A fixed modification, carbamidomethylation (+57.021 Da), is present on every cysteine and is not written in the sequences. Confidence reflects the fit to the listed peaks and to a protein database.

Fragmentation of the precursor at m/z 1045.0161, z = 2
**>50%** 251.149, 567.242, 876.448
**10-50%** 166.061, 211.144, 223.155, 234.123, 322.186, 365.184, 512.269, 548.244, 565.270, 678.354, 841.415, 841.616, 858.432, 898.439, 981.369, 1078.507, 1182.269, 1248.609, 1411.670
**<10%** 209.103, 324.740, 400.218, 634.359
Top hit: IHAENLYGISDPLVSDSMK (near certain)
Mods: none | Chemical formula: C91H145N23O31S | Monoisotopic mass: 2088.0198 Da | Backbone bonds with an ion: 10 of 18 | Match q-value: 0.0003 | Protein: Titin (Ttn, A2ASS6) | Organism: Mus musculus | Residues the ladder does not order: I1-H2, E4-N5, S10-D11, P12-V14, S15-D16, S17-K19
Ions assigned:
| m/z | ion |
|---|---|
| 876.448 | y8 |
| 251.149 | b2 |
| 567.242 | y5 |
| 1248.609 | y12 |
| 322.186 | b3 |
| 678.354 | b6 |
| 1411.670 | y13 |
| 565.270 | b5 |
| 898.439 | b8 |
| 1078.507 | y10 |
| 548.244 | b5-NH3 |
| 841.415 | b7 |
| 365.184 | y3 |
| 223.155 | a2 |
| 858.432 | y8-H2O |
| 211.144 | PL internal |
| 512.269 | PLVSD internal |
| 209.103 | HA internal |

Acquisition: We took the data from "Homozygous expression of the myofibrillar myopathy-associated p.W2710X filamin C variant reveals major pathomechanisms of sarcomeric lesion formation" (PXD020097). The sample derives from Mus musculus. Experimental condition: material: soleus muscle fiber sarcoplasm, laser-microdissected; extract: tryptic digest. Digestion: trypsin. Mass spectrometer: Q Exactive.